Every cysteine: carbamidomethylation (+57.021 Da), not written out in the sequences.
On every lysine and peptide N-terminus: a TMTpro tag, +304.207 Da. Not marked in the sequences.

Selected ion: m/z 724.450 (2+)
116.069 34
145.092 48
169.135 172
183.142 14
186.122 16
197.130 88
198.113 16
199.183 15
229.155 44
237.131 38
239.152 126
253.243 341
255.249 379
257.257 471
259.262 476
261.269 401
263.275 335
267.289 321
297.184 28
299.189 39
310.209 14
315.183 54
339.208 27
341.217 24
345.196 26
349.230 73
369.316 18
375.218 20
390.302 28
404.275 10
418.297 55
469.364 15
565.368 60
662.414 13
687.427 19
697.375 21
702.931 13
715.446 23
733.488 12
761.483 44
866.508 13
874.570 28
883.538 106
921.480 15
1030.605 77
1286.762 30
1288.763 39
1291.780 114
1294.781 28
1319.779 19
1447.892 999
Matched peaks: a1 390.302, b1 418.297, b2 565.368, b3 662.414, y6 687.427, p-H2O^2 715.446, a4 733.488, b4 761.483, y8-NH3 866.508, b5 874.570, y8 883.538, y9 1030.605, p 1447.892
Proposed peptide: LFPVLLNTAR
Confidence: good, 90%
Molecular formula: C62[13C]7H115N15[15N]2O16
Monoisotopic mass: 1446.8883 Da
Matched intensity: 27%
Cleavages seen: 5 of 9
Observed mass: 1446.885 Da
Order not fixed by the main ion series: L6-R10

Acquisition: Sample source (organism): Cricetulus griseus. Sample details: run type: fraction series; strain: CHO-K1 GS; material: cells; extract: tryptic peptides, high pH reversed-phase fraction; fraction: fraction 4. Digestion enzyme: trypsin. The instrument in this experiment was timsTOF Pro.